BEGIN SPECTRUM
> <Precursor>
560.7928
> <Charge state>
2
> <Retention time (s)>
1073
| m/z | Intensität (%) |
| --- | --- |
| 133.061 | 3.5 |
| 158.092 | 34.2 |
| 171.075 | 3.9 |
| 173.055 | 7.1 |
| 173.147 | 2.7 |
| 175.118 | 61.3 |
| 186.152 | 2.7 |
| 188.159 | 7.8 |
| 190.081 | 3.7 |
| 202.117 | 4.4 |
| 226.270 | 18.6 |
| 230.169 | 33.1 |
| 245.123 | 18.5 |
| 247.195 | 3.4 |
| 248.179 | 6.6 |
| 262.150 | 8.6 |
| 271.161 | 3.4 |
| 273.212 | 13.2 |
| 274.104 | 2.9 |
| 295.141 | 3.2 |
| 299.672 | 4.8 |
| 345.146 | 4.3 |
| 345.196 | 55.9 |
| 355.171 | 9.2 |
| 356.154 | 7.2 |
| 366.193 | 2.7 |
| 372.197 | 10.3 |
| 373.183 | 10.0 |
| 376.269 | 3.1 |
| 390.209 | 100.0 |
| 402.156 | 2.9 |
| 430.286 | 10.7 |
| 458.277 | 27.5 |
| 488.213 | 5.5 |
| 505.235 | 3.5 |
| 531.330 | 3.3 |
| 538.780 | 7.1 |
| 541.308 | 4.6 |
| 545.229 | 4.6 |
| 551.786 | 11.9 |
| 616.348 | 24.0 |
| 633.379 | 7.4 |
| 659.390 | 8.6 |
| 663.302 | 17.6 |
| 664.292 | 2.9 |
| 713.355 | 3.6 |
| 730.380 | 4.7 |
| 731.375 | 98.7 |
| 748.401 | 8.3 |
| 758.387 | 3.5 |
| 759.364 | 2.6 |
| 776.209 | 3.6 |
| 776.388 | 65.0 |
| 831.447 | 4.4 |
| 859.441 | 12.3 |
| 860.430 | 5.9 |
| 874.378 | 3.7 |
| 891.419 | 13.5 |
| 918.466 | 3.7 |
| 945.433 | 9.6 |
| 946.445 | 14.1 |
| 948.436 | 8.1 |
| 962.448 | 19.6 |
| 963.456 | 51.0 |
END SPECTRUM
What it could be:
#1 (tmt)-DLTGDQSR | high, 99%
Mods: a TMT 6/10/11-plex tag on the N-terminus | Molecular formula: C42[13C]4H78N13[15N]O18 | Theoretical neutral mass: 1119.5723 Da | Precursor mass error: -1.1 ppm | Explained intensity: 68% | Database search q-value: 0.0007 | Protein: Myoferlin (MYOF, Q9NZM1) | Stretches of unproven order: T3-G4
Peak labels:
390.21,y3
731.38,b5
776.39,y7
175.12,y1
345.20,b1
158.09,y1-NH3
230.17,tag ion
458.28,b2
616.35,b4
245.12,y2-NH3
663.30,y6
859.44,b6
551.79,precursor-H2O^2+
430.29,a2
372.20,y3-H2O
373.18,y3-NH3
262.15,y2
173.06,internal GD
488.21,y4-NH3
545.23,y5-NH3
505.24,y4
531.33,a3
274.10,internal TGD
759.36,y7-NH3

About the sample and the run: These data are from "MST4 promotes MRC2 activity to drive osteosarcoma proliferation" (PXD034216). Biological source: Homo sapiens. Cell pellets lysed in SDT buffer, FASP trypsin digestion, TMT 6-plex labelling, high-pH reverse-phase fractionation, nanoLC C18 separation, Orbitrap data-dependent top10 HCD acquisition in positive mode. Recorded for this sample: strain: SaOS-2; material: osteosarcoma cells; tmt mix: MST4 overexpression and empty vector control, three replicates each. Proteins were cut into peptides with trypsin. How were the spectra acquired? On Orbitrap Fusion, using HCD.